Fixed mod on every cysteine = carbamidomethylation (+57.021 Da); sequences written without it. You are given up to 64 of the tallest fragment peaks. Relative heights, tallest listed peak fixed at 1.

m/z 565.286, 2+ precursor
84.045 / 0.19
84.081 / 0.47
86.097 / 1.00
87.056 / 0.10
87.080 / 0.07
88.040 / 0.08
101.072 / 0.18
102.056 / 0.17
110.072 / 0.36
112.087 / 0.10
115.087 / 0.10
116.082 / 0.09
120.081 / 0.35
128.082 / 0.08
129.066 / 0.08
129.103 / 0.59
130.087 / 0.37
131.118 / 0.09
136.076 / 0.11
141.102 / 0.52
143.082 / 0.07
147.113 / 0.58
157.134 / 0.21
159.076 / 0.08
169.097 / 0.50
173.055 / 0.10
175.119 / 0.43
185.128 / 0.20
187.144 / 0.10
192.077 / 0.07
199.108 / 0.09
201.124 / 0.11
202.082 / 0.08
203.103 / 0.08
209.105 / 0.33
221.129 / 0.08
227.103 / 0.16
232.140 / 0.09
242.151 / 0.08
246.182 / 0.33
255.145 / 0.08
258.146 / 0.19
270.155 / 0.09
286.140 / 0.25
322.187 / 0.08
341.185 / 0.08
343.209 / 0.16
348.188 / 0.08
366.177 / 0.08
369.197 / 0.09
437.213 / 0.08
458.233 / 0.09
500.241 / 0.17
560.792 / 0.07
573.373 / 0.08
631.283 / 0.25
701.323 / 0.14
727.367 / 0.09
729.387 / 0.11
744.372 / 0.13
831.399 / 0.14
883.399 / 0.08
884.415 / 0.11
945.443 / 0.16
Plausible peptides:
1. LANSLMMHGR: 99%
PTMs: none
Chemical formula: C46H80N16O13S2
Calculated monoisotopic mass: 1128.5532 Da
Matched intensity: 29%
Bond coverage: 8 of 9
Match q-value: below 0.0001
Species: Caenorhabditis elegans
Neutral mass: 1128.557 Da
Stretches of unproven order: L1-A2
Labelled peaks:
84.045 / 0.19 <unassigned>
84.081 / 0.47 <unassigned>
86.097 / 1.00 <immonium L/I>
87.056 / 0.10 <immonium N>
87.080 / 0.07 <unassigned>
88.040 / 0.08 <unassigned>
101.072 / 0.18 <unassigned>
102.056 / 0.17 <unassigned>
110.072 / 0.36 <immonium H>
112.087 / 0.10 <immonium R-17>
115.087 / 0.10 <unassigned>
116.082 / 0.09 <unassigned>
120.081 / 0.35 <unassigned>
128.082 / 0.08 <unassigned>
129.066 / 0.08 <unassigned>
129.103 / 0.59 <unassigned>
130.087 / 0.37 <unassigned>
131.118 / 0.09 <unassigned>
136.076 / 0.11 <unassigned>
141.102 / 0.52 <unassigned>
143.082 / 0.07 <unassigned>
147.113 / 0.58 <unassigned>
157.134 / 0.21 <a2>
159.076 / 0.08 <unassigned>
169.097 / 0.50 <unassigned>
173.055 / 0.10 <unassigned>
175.119 / 0.43 <y1>
185.128 / 0.20 <b2>
187.144 / 0.10 <unassigned>
192.077 / 0.07 <unassigned>
199.108 / 0.09 <unassigned>
201.124 / 0.11 <unassigned>
202.082 / 0.08 <unassigned>
203.103 / 0.08 <unassigned>
209.105 / 0.33 <unassigned>
221.129 / 0.08 <unassigned>
227.103 / 0.16 <unassigned>
232.140 / 0.09 <y2>
242.151 / 0.08 <unassigned>
246.182 / 0.33 <unassigned>
255.145 / 0.08 <unassigned>
258.146 / 0.19 <unassigned>
270.155 / 0.09 <unassigned>
286.140 / 0.25 <unassigned>
322.187 / 0.08 <unassigned>
341.185 / 0.08 <unassigned>
343.209 / 0.16 <unassigned>
348.188 / 0.08 <unassigned>
366.177 / 0.08 <unassigned>
369.197 / 0.09 <y3>
437.213 / 0.08 <unassigned>
458.233 / 0.09 <unassigned>
500.241 / 0.17 <y4>
560.792 / 0.07 <unassigned>
573.373 / 0.08 <unassigned>
631.283 / 0.25 <y5>
701.323 / 0.14 <unassigned>
727.367 / 0.09 <unassigned>
729.387 / 0.11 <unassigned>
744.372 / 0.13 <y6>
831.399 / 0.14 <y7>
883.399 / 0.08 <unassigned>
884.415 / 0.11 <unassigned>
945.443 / 0.16 <y8>

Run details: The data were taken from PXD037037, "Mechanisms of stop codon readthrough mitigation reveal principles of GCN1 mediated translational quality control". Species listed for the study: Caenorhabditis elegans and Homo sapiens. For digestion, trypsin was used. Mass spectrometer Q Exactive HF, fragmentation HCD.